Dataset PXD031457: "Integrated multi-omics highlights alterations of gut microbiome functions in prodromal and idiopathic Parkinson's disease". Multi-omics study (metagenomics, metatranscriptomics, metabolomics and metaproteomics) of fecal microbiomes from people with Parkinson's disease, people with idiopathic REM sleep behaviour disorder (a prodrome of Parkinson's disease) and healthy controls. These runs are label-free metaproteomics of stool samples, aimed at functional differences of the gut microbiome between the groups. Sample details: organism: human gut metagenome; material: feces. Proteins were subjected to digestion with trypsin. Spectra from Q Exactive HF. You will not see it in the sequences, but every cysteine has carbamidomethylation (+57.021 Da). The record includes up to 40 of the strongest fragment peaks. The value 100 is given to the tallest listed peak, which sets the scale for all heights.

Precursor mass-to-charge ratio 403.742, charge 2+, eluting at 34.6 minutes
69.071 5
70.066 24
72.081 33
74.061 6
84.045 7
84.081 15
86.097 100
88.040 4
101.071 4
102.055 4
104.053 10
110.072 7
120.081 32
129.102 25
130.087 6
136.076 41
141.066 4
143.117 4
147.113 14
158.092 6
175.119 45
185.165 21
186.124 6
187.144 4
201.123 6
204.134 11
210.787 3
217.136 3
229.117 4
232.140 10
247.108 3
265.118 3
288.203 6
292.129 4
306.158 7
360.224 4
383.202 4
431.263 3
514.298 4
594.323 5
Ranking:
  IVYAGVGK [good, 90%]
Modified residues: none
Monoisotopic mass: 805.4698 Da
Share of listed intensity explained: 57%
Backbone bonds with an ion: 5 of 7
Order taken from the database: I1-V2, G5-V6
Annotated peaks:
69.071 5 unassigned
70.066 24 unassigned
72.081 33 Imm-V
74.061 6 unassigned
84.045 7 unassigned
84.081 15 Imm-K-17
86.097 100 Imm-L/I
88.040 4 unassigned
101.071 4 unassigned
102.055 4 unassigned
104.053 10 unassigned
110.072 7 unassigned
120.081 32 unassigned
129.102 25 y1-18
130.087 6 y1-17
136.076 41 Imm-Y
141.066 4 unassigned
143.117 4 unassigned
147.113 14 y1
158.092 6 unassigned
175.119 45 unassigned
185.165 21 a2
186.124 6 y2-18
187.144 4 unassigned
201.123 6 unassigned
204.134 11 y2
210.787 3 unassigned
217.136 3 unassigned
229.117 4 unassigned
232.140 10 unassigned
247.108 3 unassigned
265.118 3 unassigned
288.203 6 unassigned
292.129 4 int YAG
306.158 7 unassigned
360.224 4 y4
383.202 4 unassigned
431.263 3 y5
514.298 4 unassigned
594.323 5 y6